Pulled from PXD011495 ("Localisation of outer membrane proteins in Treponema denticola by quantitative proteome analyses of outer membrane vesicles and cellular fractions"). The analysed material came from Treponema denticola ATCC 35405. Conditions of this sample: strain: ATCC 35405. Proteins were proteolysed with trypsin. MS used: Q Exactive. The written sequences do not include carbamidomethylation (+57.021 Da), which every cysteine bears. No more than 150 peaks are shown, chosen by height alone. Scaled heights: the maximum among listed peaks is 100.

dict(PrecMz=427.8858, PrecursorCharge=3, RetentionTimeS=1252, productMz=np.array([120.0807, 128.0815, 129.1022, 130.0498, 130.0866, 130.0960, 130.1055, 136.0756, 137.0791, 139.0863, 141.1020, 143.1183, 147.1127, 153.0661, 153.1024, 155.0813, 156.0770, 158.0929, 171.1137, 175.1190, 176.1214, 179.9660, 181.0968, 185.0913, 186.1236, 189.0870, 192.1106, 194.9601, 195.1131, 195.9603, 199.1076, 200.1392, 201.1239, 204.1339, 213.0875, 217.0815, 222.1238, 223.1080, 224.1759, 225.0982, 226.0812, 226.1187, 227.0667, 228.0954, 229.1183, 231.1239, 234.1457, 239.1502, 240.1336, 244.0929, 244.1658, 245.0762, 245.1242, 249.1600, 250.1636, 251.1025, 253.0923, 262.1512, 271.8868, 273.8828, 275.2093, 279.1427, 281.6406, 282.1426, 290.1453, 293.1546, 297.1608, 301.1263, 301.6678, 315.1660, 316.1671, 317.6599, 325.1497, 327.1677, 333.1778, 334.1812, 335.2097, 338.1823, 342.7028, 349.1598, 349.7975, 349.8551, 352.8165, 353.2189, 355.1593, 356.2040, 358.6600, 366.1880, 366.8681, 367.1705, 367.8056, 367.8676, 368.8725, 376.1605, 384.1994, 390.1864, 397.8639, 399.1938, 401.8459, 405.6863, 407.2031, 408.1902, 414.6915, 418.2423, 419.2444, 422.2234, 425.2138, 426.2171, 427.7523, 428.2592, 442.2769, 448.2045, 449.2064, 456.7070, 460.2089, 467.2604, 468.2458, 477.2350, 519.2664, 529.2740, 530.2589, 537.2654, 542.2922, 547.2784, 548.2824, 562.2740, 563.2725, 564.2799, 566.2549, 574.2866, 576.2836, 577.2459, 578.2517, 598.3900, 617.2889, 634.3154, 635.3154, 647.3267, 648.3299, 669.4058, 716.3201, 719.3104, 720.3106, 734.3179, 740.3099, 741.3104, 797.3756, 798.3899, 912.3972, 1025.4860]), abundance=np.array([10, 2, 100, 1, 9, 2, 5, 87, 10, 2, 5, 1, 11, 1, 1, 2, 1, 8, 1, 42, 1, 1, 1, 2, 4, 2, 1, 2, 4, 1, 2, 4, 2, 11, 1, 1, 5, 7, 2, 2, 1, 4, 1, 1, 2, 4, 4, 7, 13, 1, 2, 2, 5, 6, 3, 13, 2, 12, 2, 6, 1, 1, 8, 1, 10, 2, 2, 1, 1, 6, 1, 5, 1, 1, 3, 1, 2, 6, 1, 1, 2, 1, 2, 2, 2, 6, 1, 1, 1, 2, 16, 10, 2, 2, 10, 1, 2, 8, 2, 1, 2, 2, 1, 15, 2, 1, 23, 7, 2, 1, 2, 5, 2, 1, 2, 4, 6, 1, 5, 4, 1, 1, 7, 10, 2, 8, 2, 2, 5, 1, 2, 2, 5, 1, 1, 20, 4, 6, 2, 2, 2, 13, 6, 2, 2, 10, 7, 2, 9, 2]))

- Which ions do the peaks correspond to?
  136.0756: immonium Y; 175.1190: y1; 634.3154: y5; 418.2423: y3; 240.1336: b2-NH3; 547.2784: y4; 120.0807: b2-H2O 2+; 137.0791: immonium Y isotope; 290.1453: y2; 912.3972: y7; 399.1938: y6 2+; 158.0929: y1-NH3; 239.1502: b2-H2O; 797.3756: y6; 468.2458: b4-NH3; 317.6599: y5 2+; 635.3154: y5 isotope; 467.2604: b4-H2O; 529.2740: y4-H2O; 419.2444: y3 isotope; 353.2189: b3-NH3; 548.2824: y4 isotope; 1025.4860: y8; 617.2889: y5-NH3; 456.7070: y7 2+; 176.1214: y1 isotope; 530.2589: y4-NH3; 390.1864: y6-H2O 2+

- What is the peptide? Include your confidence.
  QKIDYSEKDR
Confidence: 99%

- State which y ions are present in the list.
  y1, y2, y3, y4, y5, y6, y7 and y8.